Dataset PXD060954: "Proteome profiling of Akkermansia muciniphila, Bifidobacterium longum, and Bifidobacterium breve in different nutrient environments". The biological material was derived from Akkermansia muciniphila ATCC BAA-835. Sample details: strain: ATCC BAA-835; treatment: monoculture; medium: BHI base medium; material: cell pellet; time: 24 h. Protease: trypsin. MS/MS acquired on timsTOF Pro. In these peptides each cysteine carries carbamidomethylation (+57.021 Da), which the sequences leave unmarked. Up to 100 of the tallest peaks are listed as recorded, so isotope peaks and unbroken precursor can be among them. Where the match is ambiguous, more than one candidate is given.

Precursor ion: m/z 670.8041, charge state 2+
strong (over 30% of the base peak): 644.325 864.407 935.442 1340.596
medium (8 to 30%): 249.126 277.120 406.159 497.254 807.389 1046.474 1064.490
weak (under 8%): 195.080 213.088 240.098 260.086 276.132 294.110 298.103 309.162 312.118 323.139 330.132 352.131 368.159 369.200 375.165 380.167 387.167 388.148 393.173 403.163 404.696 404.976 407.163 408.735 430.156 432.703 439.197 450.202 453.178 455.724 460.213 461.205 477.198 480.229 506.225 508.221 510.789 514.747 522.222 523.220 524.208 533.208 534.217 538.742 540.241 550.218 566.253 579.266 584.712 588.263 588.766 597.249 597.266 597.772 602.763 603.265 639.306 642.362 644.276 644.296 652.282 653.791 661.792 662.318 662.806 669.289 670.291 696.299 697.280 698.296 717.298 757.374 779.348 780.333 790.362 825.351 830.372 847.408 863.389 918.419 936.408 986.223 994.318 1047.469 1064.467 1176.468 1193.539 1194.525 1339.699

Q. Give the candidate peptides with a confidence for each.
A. FEEAGYFQGHR (99%)

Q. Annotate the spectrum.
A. 369.200 y3, 497.254 y4, 644.325 y5, 807.389 y6, 864.407 y7, 432.703 y7++, 935.442 y8, 1064.490 y9, 1193.539 y10, 597.266 y10++, 277.120 b2, 406.159 b3, 477.198 b4, 534.217 b5, 697.280 b6, 480.229 y4-NH3, 790.362 y6-NH3, 918.419 y8-NH3, 1046.474 y9-H2O, 588.263 y10-H2O++, 388.148 b3-H2O, 249.126 a2, 506.225 a5, 669.289 a6, 661.792 precursor-H2O++, 1340.596 precursor, 276.132 internal-FQ, 368.159 internal-GYF, 439.197 internal-YFQ, 407.163 b3 iso1, 588.766 y10-H2O++ iso1, 597.772 y10++ iso1, 670.291 a6 iso1, 1047.469 y9-H2O iso1